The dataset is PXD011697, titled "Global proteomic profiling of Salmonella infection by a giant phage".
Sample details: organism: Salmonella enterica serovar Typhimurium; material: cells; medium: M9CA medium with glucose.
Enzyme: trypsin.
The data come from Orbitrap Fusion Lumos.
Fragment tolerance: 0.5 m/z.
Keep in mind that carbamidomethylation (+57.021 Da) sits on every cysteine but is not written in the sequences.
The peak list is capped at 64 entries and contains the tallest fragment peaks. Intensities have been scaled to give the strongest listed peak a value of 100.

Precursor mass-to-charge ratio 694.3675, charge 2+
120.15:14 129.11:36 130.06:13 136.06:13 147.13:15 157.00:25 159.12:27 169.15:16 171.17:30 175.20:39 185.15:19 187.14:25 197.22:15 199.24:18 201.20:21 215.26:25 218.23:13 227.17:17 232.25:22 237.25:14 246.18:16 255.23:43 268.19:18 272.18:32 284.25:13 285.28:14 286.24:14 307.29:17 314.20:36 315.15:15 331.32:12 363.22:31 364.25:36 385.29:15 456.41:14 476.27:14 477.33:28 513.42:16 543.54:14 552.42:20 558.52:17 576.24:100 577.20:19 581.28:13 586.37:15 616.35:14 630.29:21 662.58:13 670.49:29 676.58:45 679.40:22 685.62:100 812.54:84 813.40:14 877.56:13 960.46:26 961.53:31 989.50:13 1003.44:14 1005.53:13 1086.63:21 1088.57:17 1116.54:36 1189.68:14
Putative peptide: GVQPGDSVAVALPR, carrying a sodium ion in place of a proton (+21.982 Da) at an undetermined site
Match probability: 0.90
Neutral mass: 1386.720 Da
Peak assignments: 576.24 -> b6, 685.62 -> parent-H2O++, 812.54 -> y8, 175.20 -> y1, 1116.54 -> b12, 364.25 -> b4-H2O, 129.11 -> a2, 272.18 -> y2, 363.22 -> y7++, 157.00 -> b2, 552.42 -> y11++, 577.20 -> b6 isotope, 268.19 -> b3-NH3, 1088.57 -> a12, 385.29 -> y3, 616.35 -> y12++, 813.40 -> y8 isotope, 285.28 -> b3, 1003.44 -> b11, 456.41 -> y4, 989.50 -> y10-NH3